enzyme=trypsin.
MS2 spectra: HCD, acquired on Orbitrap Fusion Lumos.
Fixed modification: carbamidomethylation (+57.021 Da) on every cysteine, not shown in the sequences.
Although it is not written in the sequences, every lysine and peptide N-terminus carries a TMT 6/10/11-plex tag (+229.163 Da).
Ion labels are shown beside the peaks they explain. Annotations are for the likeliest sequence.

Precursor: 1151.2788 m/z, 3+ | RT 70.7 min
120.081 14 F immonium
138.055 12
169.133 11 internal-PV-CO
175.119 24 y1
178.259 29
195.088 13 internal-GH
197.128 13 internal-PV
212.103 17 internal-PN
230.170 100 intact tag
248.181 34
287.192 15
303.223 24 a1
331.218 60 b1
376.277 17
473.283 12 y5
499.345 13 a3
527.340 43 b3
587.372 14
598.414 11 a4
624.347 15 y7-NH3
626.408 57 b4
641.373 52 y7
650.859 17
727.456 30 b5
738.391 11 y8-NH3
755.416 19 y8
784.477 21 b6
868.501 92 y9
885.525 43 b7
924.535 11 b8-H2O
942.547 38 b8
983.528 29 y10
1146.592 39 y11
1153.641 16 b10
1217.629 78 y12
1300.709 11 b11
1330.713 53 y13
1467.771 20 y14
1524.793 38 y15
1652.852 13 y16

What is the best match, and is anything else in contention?
TPVVTGTGPNFSLGELQGHLAYDLNPAGAGLR
Conf.: firm, 99%

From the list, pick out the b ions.
b1, b3, b4, b5, b6, b7, b8, b10 and b11.

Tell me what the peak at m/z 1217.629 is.
m/z 1217.629: y12, the last 12 residues (AYDLNPAGAGLR), charge 1+.

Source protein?
Nuclear factor 1 (Nfic, A0A8C2MCW7), residues 237 to 268.